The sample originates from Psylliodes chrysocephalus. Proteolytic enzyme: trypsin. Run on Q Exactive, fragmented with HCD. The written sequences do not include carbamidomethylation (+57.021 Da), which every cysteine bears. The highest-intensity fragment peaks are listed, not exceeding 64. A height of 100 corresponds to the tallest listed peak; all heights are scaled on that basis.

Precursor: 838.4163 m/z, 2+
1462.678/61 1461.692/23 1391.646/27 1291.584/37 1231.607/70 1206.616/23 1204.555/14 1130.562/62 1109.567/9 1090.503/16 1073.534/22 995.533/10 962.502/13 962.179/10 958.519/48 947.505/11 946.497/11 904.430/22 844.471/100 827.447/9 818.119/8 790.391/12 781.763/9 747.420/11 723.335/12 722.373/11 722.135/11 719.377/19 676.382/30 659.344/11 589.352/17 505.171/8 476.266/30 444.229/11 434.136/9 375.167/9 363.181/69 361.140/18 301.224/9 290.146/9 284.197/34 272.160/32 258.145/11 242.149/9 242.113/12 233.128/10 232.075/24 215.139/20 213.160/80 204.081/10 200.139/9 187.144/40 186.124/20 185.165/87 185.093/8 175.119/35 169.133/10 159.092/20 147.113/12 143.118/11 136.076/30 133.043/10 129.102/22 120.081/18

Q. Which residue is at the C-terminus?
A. R, that is, arginine.

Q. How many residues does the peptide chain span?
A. 14 residues.

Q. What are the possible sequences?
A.
1) TIGISNWNMQQIDR, 99%

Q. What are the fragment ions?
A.
  159.092 immonium W
  175.119 y_1
  187.144 a_2
  215.139 b_2
  272.160 b_3
  290.146 y_2
  659.344 y_5
  790.391 y_6
  904.430 y_7
  1090.503 y_8
  1204.555 y_9
  1291.584 y_10
  1461.692 y_12
Probably co-isolated: VIACTGDNPASLIGMR (2+), giving b_2 213.160, b_3 284.197, y_3 363.181, b_4 444.229, y_4 476.266, y_5 589.352, y_6 676.382, y_7 747.420, y_8 844.471, y_9 958.519, y_10 1073.534, y_11 1130.562, y_12 1231.607, y_13 1391.646, y_14 1462.678